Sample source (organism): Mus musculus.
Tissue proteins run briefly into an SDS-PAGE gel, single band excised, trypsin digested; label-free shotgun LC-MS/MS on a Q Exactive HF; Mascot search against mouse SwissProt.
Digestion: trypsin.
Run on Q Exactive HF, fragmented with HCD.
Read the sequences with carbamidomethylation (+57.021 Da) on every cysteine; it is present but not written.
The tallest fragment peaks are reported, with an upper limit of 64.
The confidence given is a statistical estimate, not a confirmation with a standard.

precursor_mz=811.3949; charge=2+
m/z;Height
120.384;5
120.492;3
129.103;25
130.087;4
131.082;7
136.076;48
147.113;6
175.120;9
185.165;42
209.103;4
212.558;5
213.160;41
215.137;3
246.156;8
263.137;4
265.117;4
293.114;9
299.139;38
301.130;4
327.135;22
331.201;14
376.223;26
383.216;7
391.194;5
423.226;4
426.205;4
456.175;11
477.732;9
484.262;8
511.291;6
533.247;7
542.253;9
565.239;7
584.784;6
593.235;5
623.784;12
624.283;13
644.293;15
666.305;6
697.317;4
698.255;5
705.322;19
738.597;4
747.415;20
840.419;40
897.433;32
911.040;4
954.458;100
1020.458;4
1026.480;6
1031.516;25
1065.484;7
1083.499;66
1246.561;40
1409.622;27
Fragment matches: 175.120 = y(1) | 246.156 = y(2) | 383.216 = y(3) | 484.262 = y(4) | 644.293 = y(5) | 840.419 = y(7) | 897.433 = y(8) | 954.458 = y(9) | 477.732 = y(9)++ | 1083.499 = y(10) | 542.253 = y(10)++ | 1246.561 = y(11) | 623.784 = y(11)++ | 1409.622 = y(12) | 705.322 = y(12)++ | 213.160 = b(2) | 376.223 = b(3) | 1065.484 = y(10)-H2O | 533.247 = y(10)-H2O++ | 185.165 = a(2) | 209.103 = HA internal | 263.137 = VY internal | 265.117 = YE-CO internal | 293.114 = YE internal | 299.139 = YY-CO internal | 327.135 = YY internal | 426.205 = VYY internal | 456.175 = YYE internal | 666.305 = PVCTHA internal | 136.076 = immonium Y | 624.283 = y(11)++ M+1
Peptide: LVYYEGGPVCTHAR
Probability correct: 99%
Alternative assignments: none in contention
Modifications: only the fixed ones | Mass error: +2.1 ppm | Explained intensity: 79% | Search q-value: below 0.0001 | Source protein: Ryanodine receptor 1 (Ryr1, E9PZQ0) | Organism: Mus musculus | Measured neutral mass: 1620.775 Da | Residues whose order the peaks leave open: L1-V2, P8-V9